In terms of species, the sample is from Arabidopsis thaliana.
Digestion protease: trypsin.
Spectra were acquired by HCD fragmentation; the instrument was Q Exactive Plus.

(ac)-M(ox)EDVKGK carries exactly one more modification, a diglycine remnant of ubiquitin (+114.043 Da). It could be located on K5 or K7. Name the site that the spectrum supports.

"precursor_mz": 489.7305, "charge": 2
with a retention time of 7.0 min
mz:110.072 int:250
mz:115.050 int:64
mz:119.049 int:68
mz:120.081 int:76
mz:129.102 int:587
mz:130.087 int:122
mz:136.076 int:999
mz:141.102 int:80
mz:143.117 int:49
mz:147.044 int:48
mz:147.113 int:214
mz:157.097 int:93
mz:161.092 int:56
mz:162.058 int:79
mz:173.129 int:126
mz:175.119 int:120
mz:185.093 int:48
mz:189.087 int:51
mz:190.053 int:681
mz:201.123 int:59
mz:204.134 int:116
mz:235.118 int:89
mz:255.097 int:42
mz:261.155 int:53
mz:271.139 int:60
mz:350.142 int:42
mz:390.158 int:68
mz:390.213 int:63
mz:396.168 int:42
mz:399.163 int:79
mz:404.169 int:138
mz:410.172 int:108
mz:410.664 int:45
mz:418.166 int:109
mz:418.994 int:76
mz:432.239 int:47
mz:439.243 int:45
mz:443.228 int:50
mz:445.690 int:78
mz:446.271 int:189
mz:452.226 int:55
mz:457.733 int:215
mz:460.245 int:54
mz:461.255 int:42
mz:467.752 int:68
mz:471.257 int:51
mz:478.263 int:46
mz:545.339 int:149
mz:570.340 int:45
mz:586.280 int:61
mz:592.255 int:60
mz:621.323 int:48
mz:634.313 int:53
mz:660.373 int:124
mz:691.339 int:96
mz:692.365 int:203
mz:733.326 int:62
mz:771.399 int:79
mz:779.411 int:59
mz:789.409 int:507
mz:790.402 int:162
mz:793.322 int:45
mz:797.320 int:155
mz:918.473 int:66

(ac)-M(ox)EDVK(gg)GK, with K5 as the site. Fits K5, not K7: y_1+ at 147.113 and y_2+ at 204.134.

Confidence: 0.99
Peak identities: b_1+ 190.053; y_1-H2O+ 129.102; y_6+ 789.409; parent-CH4SO++ 457.733; y_1+ 147.113; y_3+ 446.271; y_4+ 545.339; y_5+ 660.373; y_1-NH3+ 130.087; y_2+ 204.134; a_1+ 162.058; y_6-H2O+ 771.399; int(EDVK(gg)) 586.280; b_2-CH4SO+ 255.097